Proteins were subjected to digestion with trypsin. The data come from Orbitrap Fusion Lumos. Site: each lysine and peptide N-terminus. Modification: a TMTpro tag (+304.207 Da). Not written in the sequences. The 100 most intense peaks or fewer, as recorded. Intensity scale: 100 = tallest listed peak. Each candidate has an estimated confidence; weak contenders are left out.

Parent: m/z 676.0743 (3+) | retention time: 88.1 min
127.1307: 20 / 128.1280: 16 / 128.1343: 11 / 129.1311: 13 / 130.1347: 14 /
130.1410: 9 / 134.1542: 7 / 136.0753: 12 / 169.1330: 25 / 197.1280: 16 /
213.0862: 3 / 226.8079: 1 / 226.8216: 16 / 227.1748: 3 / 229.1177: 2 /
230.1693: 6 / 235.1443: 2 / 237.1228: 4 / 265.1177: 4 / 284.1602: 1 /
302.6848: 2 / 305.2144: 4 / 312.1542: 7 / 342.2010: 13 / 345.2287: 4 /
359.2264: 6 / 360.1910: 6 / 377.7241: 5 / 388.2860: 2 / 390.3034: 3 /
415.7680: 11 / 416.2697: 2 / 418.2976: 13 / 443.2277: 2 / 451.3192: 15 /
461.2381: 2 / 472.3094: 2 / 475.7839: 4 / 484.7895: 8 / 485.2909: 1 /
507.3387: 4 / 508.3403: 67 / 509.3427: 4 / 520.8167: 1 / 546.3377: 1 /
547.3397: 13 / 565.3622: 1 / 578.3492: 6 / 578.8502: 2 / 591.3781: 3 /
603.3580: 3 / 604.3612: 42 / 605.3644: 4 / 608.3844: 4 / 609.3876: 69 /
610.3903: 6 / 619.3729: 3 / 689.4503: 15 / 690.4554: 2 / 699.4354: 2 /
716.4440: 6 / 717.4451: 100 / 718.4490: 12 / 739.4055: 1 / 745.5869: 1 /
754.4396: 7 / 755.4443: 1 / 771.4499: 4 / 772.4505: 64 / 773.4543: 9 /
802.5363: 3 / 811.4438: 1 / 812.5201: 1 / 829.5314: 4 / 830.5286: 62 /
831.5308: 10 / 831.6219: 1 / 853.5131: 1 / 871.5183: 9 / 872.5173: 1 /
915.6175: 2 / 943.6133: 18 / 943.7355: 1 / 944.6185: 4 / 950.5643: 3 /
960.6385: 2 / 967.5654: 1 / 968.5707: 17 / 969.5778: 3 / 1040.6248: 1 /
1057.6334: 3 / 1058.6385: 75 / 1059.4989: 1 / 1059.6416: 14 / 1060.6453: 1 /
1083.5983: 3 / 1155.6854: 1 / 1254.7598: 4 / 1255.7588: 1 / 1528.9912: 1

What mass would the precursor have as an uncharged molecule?
2025.201 Da, found by subtracting 1.00728 from the m/z and multiplying the difference by 3.

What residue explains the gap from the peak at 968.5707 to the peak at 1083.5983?
Between the peaks lies a gap of 115.0276, matching aspartate (D), for which the residue mass is 115.0269.

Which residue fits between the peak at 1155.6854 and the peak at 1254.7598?
For a gap of 99.0744, the match is valine (V), with residue mass 99.0684.

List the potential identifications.
LEGILLDPVYTGK
ID confidence: very strong

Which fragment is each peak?
m/z 127.13: reporter
m/z 128.13: reporter
m/z 128.13: reporter
m/z 129.13: reporter
m/z 130.13: reporter
m/z 130.14: reporter
m/z 134.15: reporter
m/z 136.08: imm. Y
m/z 169.13: PV-CO internal
m/z 197.13: PV internal
m/z 213.09: DP internal
m/z 227.17: IL internal
m/z 229.12: LD internal
m/z 237.12: YT-CO internal
m/z 265.12: YT internal
m/z 305.21: tag ion
m/z 312.15: DPV internal
m/z 342.20: LLD internal
m/z 360.19: PVY internal
m/z 377.72: y4-H2O++
m/z 390.30: a1
m/z 418.30: b1
m/z 451.32: y1
m/z 461.24: PVYT internal
m/z 475.78: y6-H2O++
m/z 484.79: y6++
m/z 485.29: y6++ M+1
m/z 508.34: y2
m/z 509.34: y2 M+1
m/z 547.34: b2
m/z 591.38: y3-H2O
m/z 604.36: b3
m/z 605.36: b3 M+1
m/z 609.39: y3
m/z 610.39: y3 M+1
m/z 689.45: a4
m/z 690.46: a4 M+1
m/z 699.44: b4-H2O
m/z 717.45: b4
m/z 718.45: b4 M+1
m/z 754.44: y4-H2O
m/z 755.44: y4-H2O M+1
m/z 772.45: y4
m/z 773.45: y4 M+1
m/z 802.54: a5
m/z 812.52: b5-H2O
m/z 830.53: b5
m/z 831.53: b5 M+1
m/z 853.51: y5-H2O
m/z 871.52: y5
m/z 872.52: y5 M+1
m/z 915.62: a6
m/z 943.61: b6
m/z 944.62: b6 M+1
m/z 950.56: y6-H2O
m/z 968.57: y6
m/z 969.58: y6 M+1
m/z 1040.62: b7-H2O
m/z 1058.64: b7
m/z 1059.64: b7 M+1
m/z 1060.65: b7 M+2
m/z 1083.60: y7
m/z 1155.69: b8
m/z 1254.76: b9
m/z 1255.76: b9 M+1

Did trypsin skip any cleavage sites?
None were missed.